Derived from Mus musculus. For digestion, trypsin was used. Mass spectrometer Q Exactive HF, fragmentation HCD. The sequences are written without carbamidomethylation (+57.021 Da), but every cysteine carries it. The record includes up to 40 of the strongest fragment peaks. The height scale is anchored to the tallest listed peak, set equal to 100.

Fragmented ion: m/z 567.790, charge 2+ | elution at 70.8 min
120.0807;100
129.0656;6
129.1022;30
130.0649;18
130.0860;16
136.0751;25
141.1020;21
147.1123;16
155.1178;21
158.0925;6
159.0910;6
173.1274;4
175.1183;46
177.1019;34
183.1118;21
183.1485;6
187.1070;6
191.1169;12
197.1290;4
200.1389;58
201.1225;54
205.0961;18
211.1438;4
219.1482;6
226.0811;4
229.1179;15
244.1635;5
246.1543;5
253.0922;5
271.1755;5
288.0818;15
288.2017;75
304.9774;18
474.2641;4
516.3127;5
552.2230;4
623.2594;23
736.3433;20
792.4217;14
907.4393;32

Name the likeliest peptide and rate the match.
NIDFELDIR
How sure: high, 99%

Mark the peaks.
y(1) 175.1183, y(2) 288.2017, y(4) 516.3127, y(6) 792.4217, y(1)-NH3 158.0925, y(2)-NH3 271.1755, a(2) 200.1389, internal ID-CO 201.1225, internal ID 229.1179, imm F 120.0807
Probably co-isolated: GDDLLAMMDR (2+), giving b(3) 288.0818, y(4) 552.2230, y(5) 623.2594, y(6) 736.3433